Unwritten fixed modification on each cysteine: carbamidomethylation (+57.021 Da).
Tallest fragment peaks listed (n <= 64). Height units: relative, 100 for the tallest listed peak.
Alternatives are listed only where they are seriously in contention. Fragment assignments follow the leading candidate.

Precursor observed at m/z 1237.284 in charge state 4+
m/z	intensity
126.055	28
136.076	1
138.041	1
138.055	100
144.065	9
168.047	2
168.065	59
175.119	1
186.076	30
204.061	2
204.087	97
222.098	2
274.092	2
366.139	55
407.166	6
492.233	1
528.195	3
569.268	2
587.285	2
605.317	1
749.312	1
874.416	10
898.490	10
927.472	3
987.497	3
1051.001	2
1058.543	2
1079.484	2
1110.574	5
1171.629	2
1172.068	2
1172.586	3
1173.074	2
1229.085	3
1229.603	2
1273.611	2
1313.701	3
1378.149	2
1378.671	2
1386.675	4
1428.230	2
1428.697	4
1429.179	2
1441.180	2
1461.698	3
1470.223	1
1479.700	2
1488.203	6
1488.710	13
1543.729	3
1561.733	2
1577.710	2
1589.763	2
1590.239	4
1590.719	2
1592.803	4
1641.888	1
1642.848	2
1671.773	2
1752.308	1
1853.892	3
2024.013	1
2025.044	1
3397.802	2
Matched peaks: 136.076 is immonium Y, 138.055 is HexNAc fragment, 144.065 is HexNAc fragment, 168.065 is HexNAc-2H2O, 175.119 is y1, 186.076 is HexNAc-H2O, 204.087 is HexNAc, 366.139 is HexHexNAc, 528.195 is Hex2HexNAc, 569.268 is y5, 749.312 is b7, 874.416 is y8, 927.472 is y18^2+, 987.497 is y9, 1058.543 is y10, 1171.629 is y11, 1172.068 is y23^2+, 1229.603 is y24^2+, 1313.701 is y13, 1386.675 is Y0^2+, 1428.697 is y14, 1488.203 is Y1^2+, 1488.710 is Y1^2+ M+1, 1589.763 is Y2^2+, 1853.892 is y18, 2024.013 is y20
Leading candidate: NISDGFDGIPDNVDAALALPAHSYSGR carrying about 2173 Da of N-glycan of unsettled composition, taking the precursor as the M+1 isotope peak - fairly high

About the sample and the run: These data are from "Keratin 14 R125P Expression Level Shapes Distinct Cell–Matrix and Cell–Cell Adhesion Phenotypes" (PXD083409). The sample originates from Homo sapiens. Conditions of this sample: material: integrin adhesion complexes from keratinocytes; time: 72 h culture; extract: DTBP-crosslinked integrin adhesion complex isolation, in-gel trypsin digestion. The protease used was trypsin. Acquisition was done on Q Exactive HF.